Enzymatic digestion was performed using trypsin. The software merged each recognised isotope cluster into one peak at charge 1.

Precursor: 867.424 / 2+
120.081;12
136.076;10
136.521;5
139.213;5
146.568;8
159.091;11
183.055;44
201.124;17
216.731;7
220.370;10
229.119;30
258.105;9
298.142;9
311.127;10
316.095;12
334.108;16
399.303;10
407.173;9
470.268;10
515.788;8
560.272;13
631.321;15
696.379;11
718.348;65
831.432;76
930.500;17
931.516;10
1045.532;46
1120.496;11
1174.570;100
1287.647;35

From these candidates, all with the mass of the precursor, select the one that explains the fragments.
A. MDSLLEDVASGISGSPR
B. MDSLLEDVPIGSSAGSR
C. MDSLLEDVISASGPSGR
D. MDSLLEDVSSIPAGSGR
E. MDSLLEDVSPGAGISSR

Option: C; peptide: MDSLLEDVISASGPSGR. Count of matched b and y ions: 7 for A, 7 for B, 9 for C, 7 for D and 7 for E.

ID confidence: 0.99
Annotated peaks:
m/z 1174.570: b11
m/z 831.432: y9
m/z 718.348: y8
m/z 1045.532: y11
m/z 1287.647: y13
m/z 201.124: internal-SL
m/z 930.500: y10
m/z 334.108: b3
m/z 631.321: y7
m/z 560.272: b5
m/z 316.095: b3-H2O